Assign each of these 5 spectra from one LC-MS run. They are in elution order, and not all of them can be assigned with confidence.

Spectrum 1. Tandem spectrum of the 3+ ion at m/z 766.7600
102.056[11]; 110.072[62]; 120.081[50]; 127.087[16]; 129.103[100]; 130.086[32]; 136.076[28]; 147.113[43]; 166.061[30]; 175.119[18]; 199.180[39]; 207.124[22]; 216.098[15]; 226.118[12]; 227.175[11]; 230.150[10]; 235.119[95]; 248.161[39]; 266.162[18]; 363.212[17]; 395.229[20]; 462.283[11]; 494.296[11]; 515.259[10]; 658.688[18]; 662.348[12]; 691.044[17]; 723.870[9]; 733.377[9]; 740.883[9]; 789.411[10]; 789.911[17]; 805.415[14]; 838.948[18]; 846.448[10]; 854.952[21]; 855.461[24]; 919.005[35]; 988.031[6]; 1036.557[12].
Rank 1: LLPHKVFEGN(+0.98)RPTNSIVFTK - 35%; LLPHKVFEGNRPTNSIVFTK picked at isotope +1 - 30%; LLPHKVFEGNRPTN(+0.98)SIVFTK - 25%
Ions assigned under the best match: E immonium 102.056, H immonium 110.072, F immonium 120.081, y1-H2O 129.103, y1-NH3 130.086, y1 147.113, a2 199.180, b2 227.175, y2-H2O 230.150, y2 248.161, internal-PHK 363.212, y3 395.229, internal-PHKV 462.283, y4 494.296, y13-NH3^2 723.870, b15^2 846.448, y17^2 988.031, y18^2 1036.557

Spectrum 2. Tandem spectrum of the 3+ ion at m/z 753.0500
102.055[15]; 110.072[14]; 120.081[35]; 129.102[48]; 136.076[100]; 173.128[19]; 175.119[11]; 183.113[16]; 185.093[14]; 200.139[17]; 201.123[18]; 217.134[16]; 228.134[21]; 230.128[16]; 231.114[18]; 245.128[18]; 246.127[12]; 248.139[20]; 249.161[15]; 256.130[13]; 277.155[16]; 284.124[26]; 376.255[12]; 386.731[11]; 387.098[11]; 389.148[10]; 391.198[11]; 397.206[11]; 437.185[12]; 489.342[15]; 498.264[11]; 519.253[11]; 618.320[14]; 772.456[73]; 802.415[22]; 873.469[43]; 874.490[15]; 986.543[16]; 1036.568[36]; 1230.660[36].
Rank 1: LSEDC(+57.02)LYLNIYTPADLTKK - 90%
PTMs: carbamidomethylation on C5; Chemical formula: C101H161N23O33S; Precursor error: -2.9 ppm; Explained intensity: 50%
Ions assigned: E immonium 102.055, y1-H2O 129.102, Y immonium 136.076, a2 173.128, b2-H2O 183.113, b2 201.123, internal-PAD 284.124, y3 376.255, y7^2 386.731, internal-DC(+57.02)L 389.148, internal-YLN 391.198, internal-PADL 397.206, internal-C(+57.02)LY 437.185, y4 489.342, y7 772.456, y9 1036.568

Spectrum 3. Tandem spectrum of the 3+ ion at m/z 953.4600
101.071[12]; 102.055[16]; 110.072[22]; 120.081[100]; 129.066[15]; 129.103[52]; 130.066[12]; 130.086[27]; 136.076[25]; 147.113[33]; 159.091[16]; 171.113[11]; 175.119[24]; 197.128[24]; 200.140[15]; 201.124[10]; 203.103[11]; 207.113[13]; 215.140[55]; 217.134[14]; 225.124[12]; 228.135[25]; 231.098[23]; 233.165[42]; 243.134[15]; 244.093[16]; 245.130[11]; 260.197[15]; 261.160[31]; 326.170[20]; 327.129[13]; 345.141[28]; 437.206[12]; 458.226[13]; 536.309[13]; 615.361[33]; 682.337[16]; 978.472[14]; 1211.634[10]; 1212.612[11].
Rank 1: EITENLMATGDLDQDGRISFDEFIK picked at isotope +1 - 90%
PTMs: none; Chemical formula: C123H193N31O45S; Explained intensity: 53%
Ions assigned: Q immonium 101.071, a1 102.055, F immonium 120.081, y1-H2O 129.103, y1-NH3 130.086, y1 147.113, a2 215.140, b2-H2O 225.124, b2 243.134, y2 260.197, y5^2 326.170, internal-TEN-H2O 327.129, internal-TEN 345.141, internal-ITEN 458.226, y4 536.309, b6-H2O 682.337, y17^2 978.472, y10 1211.634

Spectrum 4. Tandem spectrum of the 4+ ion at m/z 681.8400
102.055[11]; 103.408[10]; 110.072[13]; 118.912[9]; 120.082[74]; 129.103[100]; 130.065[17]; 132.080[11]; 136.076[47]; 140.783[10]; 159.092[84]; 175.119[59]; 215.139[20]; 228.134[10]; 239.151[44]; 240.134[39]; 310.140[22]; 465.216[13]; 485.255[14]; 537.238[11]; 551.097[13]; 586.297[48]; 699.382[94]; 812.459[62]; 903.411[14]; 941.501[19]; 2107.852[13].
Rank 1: QKPN(+0.98)LGKYDDPPDWQEILTYFR - 30%; QKPNLGKYDDPPDWQEILTYFR picked at isotope +1 - 25%; QKPNLGKYDDPPDWQ(+0.98)EILTYFR - 20%; Q(+0.98)KPNLGKYDDPPDWQEILTYFR - 15%
Ions assigned under the best match: E immonium 102.055, F immonium 120.082, Y immonium 136.076, W immonium 159.092, y1 175.119, internal-LT 215.139, b2-H2O 239.151, b2-NH3 240.134, internal-DPP 310.140, y3 485.255, y4 586.297, y5 699.382, y6 812.459, y7 941.501

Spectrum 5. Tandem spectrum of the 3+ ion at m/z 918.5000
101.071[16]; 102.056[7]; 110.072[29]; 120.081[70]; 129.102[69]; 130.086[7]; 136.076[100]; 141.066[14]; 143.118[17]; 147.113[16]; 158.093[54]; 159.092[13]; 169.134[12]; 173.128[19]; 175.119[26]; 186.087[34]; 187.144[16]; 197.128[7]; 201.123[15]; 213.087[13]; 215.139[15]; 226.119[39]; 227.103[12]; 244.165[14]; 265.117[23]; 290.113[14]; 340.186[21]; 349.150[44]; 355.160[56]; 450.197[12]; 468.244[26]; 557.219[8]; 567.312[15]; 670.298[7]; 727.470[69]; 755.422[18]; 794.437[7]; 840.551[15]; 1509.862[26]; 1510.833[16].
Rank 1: NAYTPQEIVGGIPDSEQLLPELLKK picked at isotope +1 - 90%
PTMs: none; Chemical formula: C124H202N30O40; Explained intensity: 61%
Ions assigned: Q immonium 101.071, E immonium 102.056, y1-H2O 129.102, y1-NH3 130.086, Y immonium 136.076, y1 147.113, a2 158.093, b2 186.087, internal-LPE 340.186, b3 349.150, internal-PQE 355.160, b4 450.197, internal-PQEI 468.244, internal-PDSEQ 557.219, internal-PQEIV 567.312, internal-PDSEQL 670.298, y6 727.470, y13^2 755.422, y7 840.551, y13 1509.862

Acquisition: The sample originates from Homo sapiens. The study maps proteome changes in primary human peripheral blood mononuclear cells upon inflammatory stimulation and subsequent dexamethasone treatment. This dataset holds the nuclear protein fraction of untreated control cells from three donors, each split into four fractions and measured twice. Sample conditions: material: peripheral blood mononuclear cells; treatment: untreated control; extract: nuclear proteins; method: Q Exactive LC-MS/MS. Digestion: trypsin. Fragmentation was carried out by HCD.